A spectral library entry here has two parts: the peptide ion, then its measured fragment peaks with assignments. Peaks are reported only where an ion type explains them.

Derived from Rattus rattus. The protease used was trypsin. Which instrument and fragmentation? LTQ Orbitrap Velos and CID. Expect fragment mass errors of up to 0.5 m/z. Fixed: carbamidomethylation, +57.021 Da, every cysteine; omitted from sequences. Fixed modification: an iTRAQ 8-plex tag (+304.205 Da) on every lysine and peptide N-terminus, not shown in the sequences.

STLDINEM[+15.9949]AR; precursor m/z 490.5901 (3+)
1. 175.17 : 6 "y1"
2. 228.25 : 7 "y2-H2O"
3. 229.22 : 15 "y2-NH3"
4. 246.27 : 12 "y2"
5. 319.05 : 13 "y5^2+"
6. 375.47 : 28 "y6^2+"
7. 392.41 : 12 "b1"
8. 393.36 : 23 "y3"
9. 418.03 : 61 "b5^2+"
10. 433.04 : 30 "y7^2+"
11. 493.36 : 15 "b2"
12. 504.27 : 5 "y4-H2O"
13. 522.37 : 78 "y4"
14. 523.36 : 20 "y4 isotope"
15. 539.50 : 15 "b7^2+"
16. 606.46 : 30 "b3"
17. 607.46 : 6 "b3 isotope"
18. 613.04 : 13 "b8^2+"
19. 636.37 : 100 "y5"
20. 648.54 : 9 "b9^2+"
21. 721.49 : 94 "b4"
22. 722.49 : 21 "b4 isotope"
23. 732.45 : 9 "y6-NH3"
24. 749.47 : 10 "y6"
25. 834.60 : 20 "b5"
26. 835.61 : 6 "b5 isotope"
27. 847.45 : 11 "y7-NH3"
28. 864.48 : 16 "y7"
29. 865.48 : 5 "y7 isotope"
Estimated probability: 0.99